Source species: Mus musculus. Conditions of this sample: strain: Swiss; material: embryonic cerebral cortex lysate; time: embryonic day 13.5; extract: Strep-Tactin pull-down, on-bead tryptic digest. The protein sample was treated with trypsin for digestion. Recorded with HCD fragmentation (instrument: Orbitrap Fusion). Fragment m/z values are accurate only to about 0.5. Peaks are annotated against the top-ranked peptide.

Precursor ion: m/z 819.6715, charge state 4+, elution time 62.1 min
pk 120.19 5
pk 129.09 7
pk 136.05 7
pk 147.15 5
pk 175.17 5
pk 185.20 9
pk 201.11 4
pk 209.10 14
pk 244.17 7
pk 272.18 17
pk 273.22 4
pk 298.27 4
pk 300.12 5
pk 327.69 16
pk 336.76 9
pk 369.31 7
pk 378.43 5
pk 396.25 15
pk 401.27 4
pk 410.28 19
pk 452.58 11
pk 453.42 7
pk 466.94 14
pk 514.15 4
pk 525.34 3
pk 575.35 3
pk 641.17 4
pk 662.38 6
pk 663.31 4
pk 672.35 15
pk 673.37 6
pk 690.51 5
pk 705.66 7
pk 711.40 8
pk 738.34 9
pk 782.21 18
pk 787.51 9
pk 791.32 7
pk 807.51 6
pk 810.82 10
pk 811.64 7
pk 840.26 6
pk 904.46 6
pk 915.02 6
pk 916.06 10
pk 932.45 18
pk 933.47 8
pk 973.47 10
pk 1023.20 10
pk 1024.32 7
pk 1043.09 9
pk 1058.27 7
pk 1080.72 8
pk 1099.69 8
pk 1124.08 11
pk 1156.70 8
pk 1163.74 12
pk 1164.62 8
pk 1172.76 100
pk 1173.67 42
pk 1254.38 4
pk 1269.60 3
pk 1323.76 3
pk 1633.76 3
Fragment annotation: 147.15 [y1], 711.40 [y6], 1323.76 [y11], 662.38 [y11++], 916.06 [y15++], 973.47 [y16++], 1023.20 [y17++], 1080.72 [y18++], 1124.08 [y19++], 1172.76 [y20++], 782.21 [y20+++], 525.34 [b5], 672.35 [b6], 336.76 [b6++], 410.28 [b7++], 932.45 [b8], 466.94 [b8++], 129.09 [y1-H2O], 807.51 [y7-NH3], 1163.74 [y20-H2O++], 327.69 [b6-H2O++], 1099.69 [b10-NH3], 396.25 [a4], 120.19 [immonium F], 136.05 [immonium Y], 673.37 [b6 13C], 933.47 [b8 13C]
Possible sequences:
1. GRPITM(+15.99)FIPSDVDNYDDIRTELPPEKLK (prob. 90%)
Mods: oxidation on M6
Molecular formula: C145H231N37O47S
Theoretical neutral mass: 3274.6544 Da
Explained intensity: 56%
From protein: Echinoderm microtubule-associated protein-like 4 (Eml4, Q3UMY5)
Residues: 244-271
Species: Mus musculus
Measured neutral mass: 3274.657 Da